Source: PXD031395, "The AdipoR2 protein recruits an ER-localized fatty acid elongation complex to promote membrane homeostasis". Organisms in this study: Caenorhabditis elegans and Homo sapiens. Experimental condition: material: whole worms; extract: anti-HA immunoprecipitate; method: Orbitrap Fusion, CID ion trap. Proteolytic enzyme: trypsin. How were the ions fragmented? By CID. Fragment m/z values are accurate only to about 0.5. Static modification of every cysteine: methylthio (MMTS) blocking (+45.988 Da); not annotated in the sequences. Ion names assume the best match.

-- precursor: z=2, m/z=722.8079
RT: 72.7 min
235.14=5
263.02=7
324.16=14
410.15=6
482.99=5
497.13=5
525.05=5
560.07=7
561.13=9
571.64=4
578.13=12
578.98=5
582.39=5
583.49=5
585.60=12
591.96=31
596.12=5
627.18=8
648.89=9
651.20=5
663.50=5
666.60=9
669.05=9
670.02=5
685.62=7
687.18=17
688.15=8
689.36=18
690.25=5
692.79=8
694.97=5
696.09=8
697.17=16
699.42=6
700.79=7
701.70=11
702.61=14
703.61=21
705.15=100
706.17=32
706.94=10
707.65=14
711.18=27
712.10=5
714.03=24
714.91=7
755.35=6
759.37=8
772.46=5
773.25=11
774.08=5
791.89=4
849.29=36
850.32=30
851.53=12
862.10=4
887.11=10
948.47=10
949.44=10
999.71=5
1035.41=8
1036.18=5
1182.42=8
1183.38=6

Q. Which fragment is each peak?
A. a2+ at 235.14; b2+ at 263.02; y2+ at 324.16; b3+ at 410.15; b4+ at 497.13; b5-H2O+ at 578.13; b5-H2O+ iso1 at 578.98; y10++ at 591.96; b5+ at 596.12; y11++ at 666.60; p-H2O++ at 714.03; y7+ at 849.29; y8+ at 948.47; y9+ at 1035.41; y10+ at 1182.42; y10+ iso1 at 1183.38

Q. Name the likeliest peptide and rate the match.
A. ICFSVEPVAECR, confident

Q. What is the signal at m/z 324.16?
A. m/z 324.16 is due to y2+, that is, the last 2 residues (CR), charge 1+.